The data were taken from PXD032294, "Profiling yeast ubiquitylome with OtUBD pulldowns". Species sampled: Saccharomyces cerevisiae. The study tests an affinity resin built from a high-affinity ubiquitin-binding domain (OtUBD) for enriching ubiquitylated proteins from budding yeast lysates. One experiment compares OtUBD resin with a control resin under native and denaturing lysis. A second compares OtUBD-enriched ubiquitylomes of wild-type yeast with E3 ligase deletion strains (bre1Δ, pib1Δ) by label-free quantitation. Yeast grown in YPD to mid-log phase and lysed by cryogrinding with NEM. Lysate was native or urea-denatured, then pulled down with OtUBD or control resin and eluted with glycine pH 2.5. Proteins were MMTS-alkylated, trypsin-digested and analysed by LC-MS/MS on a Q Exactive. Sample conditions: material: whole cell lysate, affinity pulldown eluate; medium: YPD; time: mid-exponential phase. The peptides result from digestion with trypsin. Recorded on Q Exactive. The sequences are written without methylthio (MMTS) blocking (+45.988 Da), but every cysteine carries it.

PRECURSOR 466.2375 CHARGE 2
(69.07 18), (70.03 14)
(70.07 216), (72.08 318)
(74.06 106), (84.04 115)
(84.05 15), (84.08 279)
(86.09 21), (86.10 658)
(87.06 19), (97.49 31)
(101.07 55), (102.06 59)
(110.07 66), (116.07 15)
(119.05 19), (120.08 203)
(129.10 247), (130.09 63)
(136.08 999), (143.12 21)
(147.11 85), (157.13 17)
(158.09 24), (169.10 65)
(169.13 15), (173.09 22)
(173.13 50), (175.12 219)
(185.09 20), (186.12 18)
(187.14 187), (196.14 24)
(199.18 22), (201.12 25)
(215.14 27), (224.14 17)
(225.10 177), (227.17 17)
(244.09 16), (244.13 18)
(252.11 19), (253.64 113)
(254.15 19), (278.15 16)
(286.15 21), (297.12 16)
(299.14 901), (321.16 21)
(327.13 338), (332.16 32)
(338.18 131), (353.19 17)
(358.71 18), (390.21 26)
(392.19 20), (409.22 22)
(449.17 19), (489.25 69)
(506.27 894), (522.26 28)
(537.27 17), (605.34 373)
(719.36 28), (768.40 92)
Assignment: YYVPAYR
ID confidence: secure
Not ruled out: none
PTMs: none
Formula: C46H62N10O11
Matched intensity: 62%
Bond coverage: 6 of 6
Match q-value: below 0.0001
Protein: Suppressor of lethality of KEX2 GAS1 double null mutant protein 1 (SKG1, P36169)
Protein positions: 115-121
Residues whose order the peaks leave open: none
Peak identities: 136.08 imm(Y) | 299.14 a(2) | 506.27 y(4) | 605.34 y(5) | 327.13 b(2) | 72.08 imm(V) | 175.12 y(1) | 70.07 imm(P) | 338.18 y(2) | 253.64 y(4)++ | 768.40 y(6) | 489.25 y(4)-NH3 | 169.10 internal PA | 332.16 internal PAY | 158.09 y(1)-NH3 | 409.22 y(3) | 321.16 y(2)-NH3 | 392.19 y(3)-NH3